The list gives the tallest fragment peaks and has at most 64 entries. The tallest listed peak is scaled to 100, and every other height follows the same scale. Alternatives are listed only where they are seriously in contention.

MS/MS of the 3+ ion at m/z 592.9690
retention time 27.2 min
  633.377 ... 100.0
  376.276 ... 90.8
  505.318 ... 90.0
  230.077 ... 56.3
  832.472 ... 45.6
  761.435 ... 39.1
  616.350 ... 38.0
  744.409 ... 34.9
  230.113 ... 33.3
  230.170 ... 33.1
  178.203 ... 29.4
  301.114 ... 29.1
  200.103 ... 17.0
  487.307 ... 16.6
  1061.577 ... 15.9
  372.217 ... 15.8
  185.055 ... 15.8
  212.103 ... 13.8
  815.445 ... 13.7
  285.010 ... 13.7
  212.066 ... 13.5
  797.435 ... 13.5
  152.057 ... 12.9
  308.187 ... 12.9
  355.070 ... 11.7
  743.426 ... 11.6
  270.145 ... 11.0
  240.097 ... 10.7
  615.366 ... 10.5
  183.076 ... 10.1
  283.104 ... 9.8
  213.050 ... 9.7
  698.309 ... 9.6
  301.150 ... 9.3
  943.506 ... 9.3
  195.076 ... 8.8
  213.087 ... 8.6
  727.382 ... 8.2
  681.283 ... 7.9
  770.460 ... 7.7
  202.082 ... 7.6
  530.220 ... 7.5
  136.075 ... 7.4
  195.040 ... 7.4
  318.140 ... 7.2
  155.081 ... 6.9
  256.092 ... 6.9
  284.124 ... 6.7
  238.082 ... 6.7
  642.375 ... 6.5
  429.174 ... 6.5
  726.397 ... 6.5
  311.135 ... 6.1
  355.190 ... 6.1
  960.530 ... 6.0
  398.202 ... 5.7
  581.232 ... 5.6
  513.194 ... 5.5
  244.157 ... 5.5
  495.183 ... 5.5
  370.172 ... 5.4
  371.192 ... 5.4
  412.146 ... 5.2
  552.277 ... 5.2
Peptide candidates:
* DNAQTSVTQAQQEK[TMT6plex]	99%
Theoretical neutral mass: 1775.8853 Da; Precursor mass error: -0.1 ppm; Share of listed intensity explained: 75%; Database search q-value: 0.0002; Source protein: Nuclear mitotic apparatus protein 1 (Numa1, E9Q7G0); Position in protein: 626-639; Observed mass: 1775.885 Da
Labelled peaks:
* 633.38 = y3
* 376.28 = y1
* 505.32 = y2
* 230.08 = b2
* 832.47 = y5
* 761.44 = y4
* 616.35 = y3-NH3
* 744.41 = y4-NH3
* 230.11 = internal-QT
* 230.17 = cleaved tag
* 301.11 = b3
* 200.10 = internal-AQ
* 487.31 = y2-H2O
* 1061.58 = y7
* 372.22 = y4-H2O++
* 212.10 = internal-QT-H2O
* 815.45 = y5-NH3
* 212.07 = b2-H2O
* 308.19 = y3-H2O++
* 743.43 = y4-H2O
* 615.37 = y3-H2O
* 283.10 = b3-H2O
* 213.05 = b2-NH3
* 698.31 = b7-H2O
* 301.15 = internal-AQT
* 943.51 = y6-NH3
* 202.08 = a2
* 530.22 = b5
* 429.17 = b4
* 960.53 = y6
* 513.19 = b5-NH3
* 244.16 = y2-H2O++
* 412.15 = b4-NH3

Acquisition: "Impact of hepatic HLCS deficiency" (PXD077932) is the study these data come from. Species sampled: Mus musculus. Sample details: run type: fraction series; material: liver; genotype: Hlcs floxed; time: 24 h fasted; tmt mix: eGFP-injected control and iCre-injected Hlcs liver knockout; fraction: 19. Protease for the digest: trypsin. For these measurements the instrument was Orbitrap Fusion Lumos and fragmentation was done by HCD.